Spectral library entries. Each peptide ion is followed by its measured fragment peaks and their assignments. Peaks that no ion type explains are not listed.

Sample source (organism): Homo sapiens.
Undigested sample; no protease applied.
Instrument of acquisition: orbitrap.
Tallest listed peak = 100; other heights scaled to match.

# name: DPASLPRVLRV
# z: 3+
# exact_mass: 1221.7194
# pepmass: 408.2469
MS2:
185.092: 18% (a2)
213.087: 5% (b2)
266.114: 3% (b3-H2O)
369.906: 3% (y10+++)
387.272: 3% (y3)
486.341: 3% (y4)
722.469: 34% (y6-NH3)
739.495: 24% (y6)
852.579: 8% (y7)
922.580: 3% (y8-NH3)
939.612: 41% (y8)
992.639: 4% (y9-H2O)
1010.648: 100% (y9)
1088.622: 12% (b10-NH3)
1107.701: 10% (y10)
//
Probability correct: 99%

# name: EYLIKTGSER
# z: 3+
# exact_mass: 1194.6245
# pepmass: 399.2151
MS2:
136.076: 69% (Y immonium)
158.093: 4% (y1-NH3)
175.120: 20% (y1)
242.188: 4% (int IK)
265.119: 18% (a2)
330.178: 4% (y6-H2O++)
386.719: 4% (y7-H2O++)
391.194: 5% (y3)
448.216: 30% (y4)
531.254: 11% (y5-H2O)
532.242: 3% (y5-NH3)
549.264: 100% (y5)
659.350: 5% (y6-H2O)
660.332: 15% (y6-NH3)
677.360: 88% (y6)
790.445: 15% (y7)
//
Probability correct: 99%

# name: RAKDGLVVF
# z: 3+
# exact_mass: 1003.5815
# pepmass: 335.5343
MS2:
120.081: 81% (F immonium)
471.268: 7% (b4)
528.289: 7% (b5)
613.379: 60% (a6)
641.374: 16% (b6)
712.448: 100% (a7)
740.443: 11% (b7)
//
Probability correct: 95%

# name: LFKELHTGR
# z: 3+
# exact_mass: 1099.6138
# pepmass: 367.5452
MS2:
120.081: 79% (F immonium)
158.093: 5% (y1-NH3)
175.119: 20% (y1)
226.622: 5% (y4-H2O++)
232.141: 8% (y2)
233.166: 13% (a2)
235.628: 9% (y4++)
251.151: 6% (int LH)
276.172: 8% (int FK)
333.189: 31% (y3)
405.215: 8% (int FKE)
470.248: 38% (y4)
583.332: 64% (y5)
694.365: 22% (y6-H2O)
712.375: 100% (y6)
822.461: 7% (y7-H2O)
840.470: 31% (y7)
//
Probability correct: 99%

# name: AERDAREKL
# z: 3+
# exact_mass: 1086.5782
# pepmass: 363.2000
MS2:
132.102: 30% (y1)
357.189: 22% (b3)
472.216: 100% (b4)
616.379: 39% (y5)
699.352: 41% (b6)
800.402: 40% (a7)
828.396: 40% (b7)
956.493: 63% (b8)
999.525: 23% (y8-NH3)
//
Probability correct: 99%